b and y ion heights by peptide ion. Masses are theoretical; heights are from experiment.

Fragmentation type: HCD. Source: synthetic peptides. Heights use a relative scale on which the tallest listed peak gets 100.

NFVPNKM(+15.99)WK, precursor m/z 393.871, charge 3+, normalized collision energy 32
147.113	10	y1
262.119	3	b2
304.665	1	y4++
333.192	7	y2
361.187	6	b3
361.686	6	y5++
410.213	100	y6++
459.747	5	y7++
480.228	12	y3
608.323	10	y4
722.365	19	y5
819.418	9	y6

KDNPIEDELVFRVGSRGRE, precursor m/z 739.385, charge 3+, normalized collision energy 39
148.060	59	y1
181.095	15	y3++
244.129	100	b2
259.146	20	y4++
304.162	21	y2
358.172	75	b3
361.183	36	y3
638.368	41	y11++
697.352	24	b6
702.889	56	y12++
760.402	74	y13++
760.406	74	y7
824.924	25	y14++
881.466	28	y15++
929.992	70	y16++
1044.527	27	y18++

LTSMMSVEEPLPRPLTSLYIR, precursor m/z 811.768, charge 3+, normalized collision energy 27
175.119	3	y1
215.139	18	b2
302.171	7	b3
433.212	6	b4
564.252	3	b5
608.364	5	y10++
713.432	36	y12++
750.352	2	b7
777.954	20	y13++
842.475	51	y14++
892.009	30	y15++
935.525	100	y16++
992.018	3	b18++
1001.046	63	y17++
1066.566	17	y18++
1110.082	51	y19++
1160.606	8	y20++

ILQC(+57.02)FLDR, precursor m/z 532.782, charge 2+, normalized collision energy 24
175.119	5	y1
227.175	40	b2
275.653	1	y4++
290.146	11	y2
355.234	13	b3
355.668	1	y5++
403.230	8	y3
419.697	48	y6++
476.239	27	y7++
515.265	3	b4
550.298	17	y4
662.333	2	b5
710.329	52	y5
775.417	1	b6
838.388	100	y6
890.444	1	b7
951.472	21	y7

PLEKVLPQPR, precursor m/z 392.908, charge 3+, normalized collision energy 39
175.119	70	y1
211.144	19	b2
249.145	7	y4++
272.172	49	y2
340.187	14	b3
400.230	6	y3
453.276	4	b8++
468.282	10	b4
497.283	100	y4
567.350	6	b5
610.367	18	y5
709.436	9	y6
837.531	4	y7

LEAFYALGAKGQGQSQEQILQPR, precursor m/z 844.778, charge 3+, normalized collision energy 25
175.119	2	y1
243.134	45	b2
272.172	80	y2
314.171	45	b3
400.230	46	y3
461.239	17	b4
506.283	3	y8++
513.314	35	y4
549.799	5	y9++
613.828	2	y10++
624.303	13	b5
626.398	21	y5
642.339	3	y11++
653.843	1	b13++
695.340	24	b6
717.872	5	b14++
734.879	4	y13++
754.457	23	y6
761.388	2	b15++
798.926	18	y14++
808.424	21	b7
825.418	7	b16++
834.445	23	y15++
862.956	100	y16++
865.445	6	b8
883.500	24	y7
889.939	10	b17++
919.498	59	y17++
936.483	6	b9
953.968	14	b18++
955.016	71	y18++
1010.510	16	b19++
1011.558	14	y8
1036.548	81	y19++
1064.578	3	b10
1067.052	7	b20++
1098.590	20	y9
1110.082	36	y20++
1121.599	3	b11
1131.082	8	b21++
1145.601	57	y21++
1210.122	6	y22++
1226.649	2	y10
1249.658	9	b12
1283.670	5	y11
1306.679	4	b13
1411.729	1	y12
1434.738	7	b14
1468.750	4	y13
1521.770	3	b15
1778.871	1	b17

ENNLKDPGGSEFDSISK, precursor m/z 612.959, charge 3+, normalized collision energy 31
147.113	34	y1
234.145	30	y2
244.093	19	b2
347.229	7	y3
348.682	5	y6++
358.136	9	b3
434.261	19	y4
549.288	34	y5
562.267	31	y11++
683.828	20	y13++
696.356	100	y6
714.342	12	b6
740.370	13	y14++
797.391	15	y15++
811.394	9	b7
825.399	26	y7
854.413	6	y16++
868.416	6	b8
912.431	13	y8
925.437	5	b9
969.452	14	y9
1026.474	10	y10
1123.527	17	y11
1238.554	7	y12

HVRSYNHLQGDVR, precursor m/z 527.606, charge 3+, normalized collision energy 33
175.119	16	y1
237.135	6	b2
274.187	100	y2
379.191	6	b6++
389.214	7	y3
393.236	2	b3
412.722	4	y7++
446.236	11	y4
447.720	52	b7++
504.262	18	b8++
568.291	9	b9++
574.294	43	y5
643.331	3	b5
654.316	35	b11++
672.842	4	y11++
687.378	22	y6
757.374	30	b6
824.437	2	y7
894.433	14	b7
1007.517	2	b8

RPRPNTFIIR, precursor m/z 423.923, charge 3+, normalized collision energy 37
175.119	100	y1
254.161	11	b2
288.203	20	y2
361.706	6	b6++
401.287	20	y3
435.241	16	b7++
491.783	8	b8++
548.355	15	y4
557.330	31	y9++
649.403	7	y5
763.446	3	y6
860.499	17	y7

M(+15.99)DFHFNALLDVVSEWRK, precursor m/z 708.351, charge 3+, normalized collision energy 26
147.113	7	y1
263.070	7	b2
303.214	2	y2
353.188	8	y5++
402.722	24	y6++
404.658	2	b6++
410.138	9	b3
440.176	18	b7++
452.256	19	y7++
489.293	19	y3
496.718	19	b8++
509.769	14	y8++
547.197	5	b4
553.260	17	b9++
566.311	17	y9++
610.774	80	b10++
618.336	20	y4
622.854	2	y10++
660.308	20	b11++
694.265	2	b5
705.368	100	y5
709.842	5	b12++
715.394	9	y12++
753.358	2	b13++
788.928	19	y13++
804.436	72	y6
808.308	3	b6
857.457	19	y14++
879.345	39	b7
903.505	17	y7
930.991	9	y15++
988.970	5	b16++
992.429	41	b8
1018.532	41	y8
1105.514	8	b9
1131.616	13	y9
1220.541	36	b10
1319.609	7	b11

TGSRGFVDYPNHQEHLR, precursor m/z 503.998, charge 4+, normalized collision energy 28
159.076	5	b2
175.119	7	y1
288.203	3	y2
303.653	3	b6++
344.177	19	y8+++
353.188	3	b7++
398.532	12	y9+++
402.210	3	b4
410.215	15	y6++
410.701	15	b8++
425.262	5	y3
436.874	1	y10+++
459.231	3	b5
467.236	11	y7++
515.763	100	y8++
554.305	6	y4
597.294	47	y9++
606.299	26	b6
613.624	4	b16+++
618.971	20	y15+++
637.978	56	y16+++
654.808	42	y10++
682.363	14	y5
704.342	6	y11++
705.368	7	b7
806.387	1	y13++
819.422	8	y6
820.395	37	b8
933.465	4	y7
983.458	5	b9
1030.518	3	y8